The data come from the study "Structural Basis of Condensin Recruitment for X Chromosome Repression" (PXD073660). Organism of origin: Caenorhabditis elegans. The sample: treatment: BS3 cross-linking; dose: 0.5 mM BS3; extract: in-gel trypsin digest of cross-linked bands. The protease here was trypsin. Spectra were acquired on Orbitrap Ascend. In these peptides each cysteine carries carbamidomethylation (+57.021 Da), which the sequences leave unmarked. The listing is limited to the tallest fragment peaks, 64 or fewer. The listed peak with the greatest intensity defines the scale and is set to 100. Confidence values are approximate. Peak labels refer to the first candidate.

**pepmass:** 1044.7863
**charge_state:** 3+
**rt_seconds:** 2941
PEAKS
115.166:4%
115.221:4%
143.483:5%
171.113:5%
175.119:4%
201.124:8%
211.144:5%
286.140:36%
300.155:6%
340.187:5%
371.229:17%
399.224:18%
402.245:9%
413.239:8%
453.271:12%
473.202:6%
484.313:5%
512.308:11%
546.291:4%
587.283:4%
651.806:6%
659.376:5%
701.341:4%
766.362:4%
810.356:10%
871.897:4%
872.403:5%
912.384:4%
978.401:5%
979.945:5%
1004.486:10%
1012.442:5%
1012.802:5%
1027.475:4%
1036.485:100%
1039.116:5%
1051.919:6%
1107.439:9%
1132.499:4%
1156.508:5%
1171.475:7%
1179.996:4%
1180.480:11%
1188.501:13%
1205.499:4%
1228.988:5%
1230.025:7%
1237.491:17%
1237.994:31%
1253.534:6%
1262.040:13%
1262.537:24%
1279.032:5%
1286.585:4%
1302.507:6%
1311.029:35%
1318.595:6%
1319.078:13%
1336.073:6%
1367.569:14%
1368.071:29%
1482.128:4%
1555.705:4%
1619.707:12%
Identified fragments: 175.119 (y1 +R) | 402.245 (y3 +VQ) | 587.283 (y9++) | 651.806 (y10++ +E) | 701.341 (y11++ +V) | 978.401 (y15++) | 1051.919 (y16++ +M[Oxidation]) | 1180.480 (y18++ +EQ) | 1237.491 (y19++ +N) | 1311.029 (y20++ +F) | 1367.569 (y21++ +L) | 171.113 (b2 +VA) | 286.140 (b3 +D) | 399.224 (b4 +I) | 512.308 (b5 +L) | 659.376 (b6 +F) | 1179.996 (b19++) | 871.897 (y14-H3PO4++) | 912.384 (y14-NH3++) | 1107.439 (y17-NH3++) | 1188.501 (y19-H3PO4++) | 1205.499 (y19-CH4SO++) | 1228.988 (y19-NH3++) | 1262.040 (y20-H3PO4++) | 1279.032 (y20-CH4SO++) | 1302.507 (y20-NH3++) | 1171.475 (b19-NH3++) | 371.229 (a4) | 484.313 (a5) | 1039.116 (parent-NH3+++) | 300.155 (internal ADI) | 413.239 (internal ADIL) | 872.403 (y14-H3PO4++ M+1) | 1237.994 (y19++ M+1) | 1262.537 (y20-H3PO4++ M+1) | 1368.071 (y21++ M+1)
Sequence: VADILFNEQM[Oxidation]DET[Phospho]EVEERNEQDVQR - very likely
PTMs: oxidation on M10 and phosphorylation on T13
Calculated mass: 3131.3391 Da
Error: -0.6 ppm
Backbone bonds with an ion: 14 of 24
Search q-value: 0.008
Source protein: Condensin complex subunit dpy-26 (dpy-26, G5EGE9)
Precursor neutral mass: 3131.337 Da